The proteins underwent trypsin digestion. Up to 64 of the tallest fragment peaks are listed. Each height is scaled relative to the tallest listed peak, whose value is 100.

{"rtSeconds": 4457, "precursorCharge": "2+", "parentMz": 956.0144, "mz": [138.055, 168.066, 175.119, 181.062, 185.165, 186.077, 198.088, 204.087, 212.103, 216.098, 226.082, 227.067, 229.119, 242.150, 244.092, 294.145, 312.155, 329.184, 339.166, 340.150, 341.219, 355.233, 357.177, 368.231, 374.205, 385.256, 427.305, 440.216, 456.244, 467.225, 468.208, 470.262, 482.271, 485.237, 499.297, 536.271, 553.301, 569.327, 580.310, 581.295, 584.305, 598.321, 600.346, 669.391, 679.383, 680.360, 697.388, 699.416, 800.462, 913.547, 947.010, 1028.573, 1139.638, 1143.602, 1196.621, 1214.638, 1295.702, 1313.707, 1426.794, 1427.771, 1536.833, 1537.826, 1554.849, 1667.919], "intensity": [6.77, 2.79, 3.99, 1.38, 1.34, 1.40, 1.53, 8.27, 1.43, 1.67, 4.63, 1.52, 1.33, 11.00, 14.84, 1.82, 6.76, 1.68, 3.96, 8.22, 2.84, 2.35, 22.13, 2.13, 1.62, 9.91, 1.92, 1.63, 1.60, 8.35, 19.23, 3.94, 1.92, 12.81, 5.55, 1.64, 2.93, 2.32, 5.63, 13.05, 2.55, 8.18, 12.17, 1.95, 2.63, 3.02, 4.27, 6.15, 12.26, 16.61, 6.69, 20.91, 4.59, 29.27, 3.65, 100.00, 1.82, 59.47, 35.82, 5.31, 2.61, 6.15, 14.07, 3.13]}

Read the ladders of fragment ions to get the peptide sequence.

With m/z 956.0144 and charge 2+, the precursor has a neutral mass of 1910.014 Da.

y series, read from the C-terminus, starting from water plus a proton (19.018):
y1 175.119: +156.101 = R
y3 385.256: +210.137 = tentatively L/I + P, order unknown
y4 499.297: +114.041 = N
y5 600.346: +101.049 = T
y6 699.416: +99.070 = V
y7 800.462: +101.046 = T
y8 913.547: +113.085 = L/I
y9 1028.573: +115.026 = D
y10 1143.602: +115.029 = D
y11 1214.638: +71.036 = A
y12 1313.707: +99.069 = V
y13 1426.794: +113.087 = L/I
y14 1554.849: +128.055 = Q
y15 1667.919: +113.070 = L/I
Subtracting the last y ion from MH+: 243.10 = tentatively D + K, or D + Q, or E + N, or G + W, order unknown

b ladder, read from the N-terminal end, beginning with a proton (1.007):
b2 244.092: +243.085 = tentatively D + Q, or E + N, or G + W, order unknown
b3 357.177: +113.085 = L/I
b4 485.237: +128.060 = Q
b5 598.321: +113.084 = L/I
b6 697.388: +99.067 = V

These steps get as far as (243.085 Da)LQLVADDLTVTN(210.137 Da)R, leaving the gaps open. Leu and Ile weigh the same, so both are written L.

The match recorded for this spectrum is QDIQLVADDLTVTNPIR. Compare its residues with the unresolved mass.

QD weighs 243.086, for the gap of 243.085.
PI weighs 210.137, for the gap of 210.137.
Its calculated mass is 1910.011 Da, and the precursor gives 1910.014.

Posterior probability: 99%
Assignments:
- 175.12: y1
- 385.26: y3
- 499.30: y4
- 600.35: y5
- 699.42: y6
- 800.46: y7
- 913.55: y8
- 1028.57: y9
- 1143.60: y10
- 1214.64: y11
- 1313.71: y12
- 1426.79: y13
- 1554.85: y14
- 1667.92: y15
- 244.09: b2
- 357.18: b3
- 485.24: b4
- 598.32: b5
- 697.39: b6
- 368.23: y3-17
- 482.27: y4-17
- 1196.62: y11-18
- 1295.70: y12-18
- 1536.83: y14-18
- 1537.83: y14-17
- 226.08: b2-18
- 227.07: b2-17
- 339.17: b3-18
- 340.15: b3-17
- 467.23: b4-18
- 468.21: b4-17
- 580.31: b5-18
- 581.30: b5-17
- 679.38: b6-18
- 680.36: b6-17
- 216.10: a2
- 329.18: a3
- 669.39: a6
- 947.01: precursor-18^2+
- 212.10: int(NP)
- 229.12: int(DI)
- 242.15: int(IQ)
- 341.22: int(QLV)
- 355.23: int(IQL)
- 470.26: int(DIQL)